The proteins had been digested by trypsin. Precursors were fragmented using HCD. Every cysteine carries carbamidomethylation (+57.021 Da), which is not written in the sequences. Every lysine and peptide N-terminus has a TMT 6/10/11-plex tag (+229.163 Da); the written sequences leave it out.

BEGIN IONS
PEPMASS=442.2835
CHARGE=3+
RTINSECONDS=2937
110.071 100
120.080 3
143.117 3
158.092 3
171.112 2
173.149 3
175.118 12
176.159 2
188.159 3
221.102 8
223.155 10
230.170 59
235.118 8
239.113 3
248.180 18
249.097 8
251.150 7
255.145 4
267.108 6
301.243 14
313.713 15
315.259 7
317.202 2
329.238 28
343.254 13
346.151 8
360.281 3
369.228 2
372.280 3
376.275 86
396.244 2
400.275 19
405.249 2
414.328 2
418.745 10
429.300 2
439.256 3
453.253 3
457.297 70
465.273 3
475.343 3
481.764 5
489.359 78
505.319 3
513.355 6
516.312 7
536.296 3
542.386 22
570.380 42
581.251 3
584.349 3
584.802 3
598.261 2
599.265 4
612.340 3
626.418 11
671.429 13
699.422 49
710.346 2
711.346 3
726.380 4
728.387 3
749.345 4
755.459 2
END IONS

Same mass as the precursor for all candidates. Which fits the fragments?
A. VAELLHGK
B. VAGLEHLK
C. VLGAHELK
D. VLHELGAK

B, that is, VAGLEHLK. Tally of matched b and y ions: 3 for A, 11 for B, 6 for C and 2 for D.

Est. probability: 99%
Fragment annotation: 110.071 (imm(H)), 376.275 (y1), 489.359 (y2), 457.297 (b3), 230.170 (intact tag), 699.422 (b5), 570.380 (b4), 329.238 (b1), 542.386 (a4), 400.275 (b2), 313.713 (y3^2), 301.243 (a1), 671.429 (a5), 626.418 (y3), 418.745 (b6^2), 223.155 (int. HL-CO), 249.097 (int. EH-H2O), 251.150 (int. HL), 267.108 (int. EH), 372.280 (a2), 143.117 (int. GL-CO), 239.113 (int. EH-CO), 755.459 (y4), 171.112 (int. GL), 429.300 (a3), 369.228 (y4-H2O^2)